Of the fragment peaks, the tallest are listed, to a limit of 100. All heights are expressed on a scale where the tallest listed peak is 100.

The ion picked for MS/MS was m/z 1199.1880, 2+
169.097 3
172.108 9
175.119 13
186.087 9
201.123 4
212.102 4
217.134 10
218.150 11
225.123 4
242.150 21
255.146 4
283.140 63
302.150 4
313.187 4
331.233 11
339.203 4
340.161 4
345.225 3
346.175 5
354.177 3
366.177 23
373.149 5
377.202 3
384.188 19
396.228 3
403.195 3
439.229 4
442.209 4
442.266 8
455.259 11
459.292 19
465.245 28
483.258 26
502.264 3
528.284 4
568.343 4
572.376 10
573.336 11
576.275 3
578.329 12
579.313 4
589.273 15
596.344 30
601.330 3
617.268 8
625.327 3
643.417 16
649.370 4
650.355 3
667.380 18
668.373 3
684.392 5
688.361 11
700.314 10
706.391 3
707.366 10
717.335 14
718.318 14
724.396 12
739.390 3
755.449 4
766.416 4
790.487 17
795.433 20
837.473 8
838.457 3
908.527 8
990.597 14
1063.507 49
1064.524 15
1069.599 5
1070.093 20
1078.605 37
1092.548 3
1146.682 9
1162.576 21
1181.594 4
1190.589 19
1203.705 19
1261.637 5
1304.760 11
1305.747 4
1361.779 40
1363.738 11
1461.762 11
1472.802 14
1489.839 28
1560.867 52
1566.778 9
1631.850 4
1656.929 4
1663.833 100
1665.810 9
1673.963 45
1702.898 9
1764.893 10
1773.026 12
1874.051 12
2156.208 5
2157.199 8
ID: LQPGQTVLAQGTGGVSIFALQLAK (confidence 0.90)
Modified residues: none; Elemental formula: C108H181N29O32; Precursor mass error: +7.8 ppm; Intensity explained: 51%; Cleavages seen: 19 of 23; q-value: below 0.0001; Taxon: Myxococcus xanthus; Measured neutral mass: 2396.361 Da; Order not shown by the fragments: L1-Q2, G14-V15, S16-I17, A23-K24
Annotated peaks:
  218.150 y2
  331.233 y3
  459.292 y4
  572.376 y5
  643.417 y6
  790.487 y7
  990.597 y9
  1146.682 y11
  1203.705 y12
  1304.760 y13
  1361.779 y14
  1489.839 y15
  1560.867 y16
  1673.963 y17
  1773.026 y18
  1874.051 y19
  2156.208 y22
  1078.605 y22(2+)
  242.150 b2
  339.203 b3
  396.228 b4
  625.327 b6
  724.396 b7
  837.473 b8
  908.527 b9
  201.123 y2-NH3
  442.266 y4-NH3
  1472.802 y15-NH3
  1656.929 y17-NH3
  1069.599 y22-H2O(2+)
  1070.093 y22-NH3(2+)
  225.123 b2-NH3
  706.391 b7-H2O
  707.366 b7-NH3
  283.140 internal QPG
  313.187 internal LAQ
  384.188 internal PGQT
  483.258 internal PGQTV
  596.344 internal PGQTVL
  2157.199 y22 iso1

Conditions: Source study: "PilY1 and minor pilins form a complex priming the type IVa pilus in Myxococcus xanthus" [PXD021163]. Derived from Myxococcus xanthus DK 1622. Recorded for this sample: strain: DK1622 derivative. The digestion used trypsin. Analysis was carried out on Q Exactive.